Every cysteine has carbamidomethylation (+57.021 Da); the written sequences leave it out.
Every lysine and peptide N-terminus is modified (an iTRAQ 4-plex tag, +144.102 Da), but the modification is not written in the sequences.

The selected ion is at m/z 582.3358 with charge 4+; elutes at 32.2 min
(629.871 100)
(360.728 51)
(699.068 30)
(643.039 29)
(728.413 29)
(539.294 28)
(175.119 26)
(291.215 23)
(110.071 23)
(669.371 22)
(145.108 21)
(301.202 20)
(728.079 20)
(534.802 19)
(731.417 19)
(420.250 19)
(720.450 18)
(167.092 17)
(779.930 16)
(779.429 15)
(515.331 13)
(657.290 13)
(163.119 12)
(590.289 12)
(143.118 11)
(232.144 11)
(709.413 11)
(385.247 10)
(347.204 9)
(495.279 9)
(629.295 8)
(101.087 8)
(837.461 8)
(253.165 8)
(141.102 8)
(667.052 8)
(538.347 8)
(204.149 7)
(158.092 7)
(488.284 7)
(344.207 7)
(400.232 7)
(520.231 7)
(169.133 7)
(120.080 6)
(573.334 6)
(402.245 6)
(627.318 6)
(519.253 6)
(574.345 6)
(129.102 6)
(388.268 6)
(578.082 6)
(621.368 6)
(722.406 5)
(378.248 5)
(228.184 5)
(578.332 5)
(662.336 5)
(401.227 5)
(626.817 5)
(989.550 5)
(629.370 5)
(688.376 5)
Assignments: {"175.119": "y_1", "720.450": "y_5", "360.728": "y_5(2+)", "989.550": "y_8", "495.279": "y_8(2+)", "573.334": "y_9(2+)", "629.871": "y_10(2+)", "420.250": "y_10(3+)", "779.429": "y_13(2+)", "643.039": "y_15(3+)", "699.068": "y_17(3+)", "232.144": "b_1", "400.232": "b_3", "385.247": "b_5(2+)", "534.802": "b_8(2+)", "158.092": "y_1-NH3", "709.413": "b_11-NH3(2+)", "204.149": "a_1", "301.202": "a_2", "578.082": "precursor-NH3(4+)", "538.347": "int. PAPK", "669.371": "int. PKPSD", "145.108": "whole tag", "578.332": "precursor-NH3(4+) isotope", "779.930": "y_13(2+) isotope"}
Best candidate: SPAPKPSDLRPGDVSSKR
Posterior probability: 99%
Modified residues: only the fixed ones | Molecular formula: C92[13C]9H172N29[15N]3O30 | Calculated mass: 2325.3130 Da | Precursor error: +0.5 ppm | Intensity explained: 55% | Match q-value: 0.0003 | Neutral mass: 2325.314 Da | Order not shown by the fragments: P2-A3, P4-K5, P6-D8, P11-D13, V14-K17

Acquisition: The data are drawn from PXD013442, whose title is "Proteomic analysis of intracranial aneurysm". The sample is from Homo sapiens. Recorded for this sample: material: brain vessel tissue; groups in itraq mix: control and three intracranial aneurysm subgroups (pooled). Digest: trypsin. The instrument was LTQ Orbitrap, and the fragmentation method was HCD.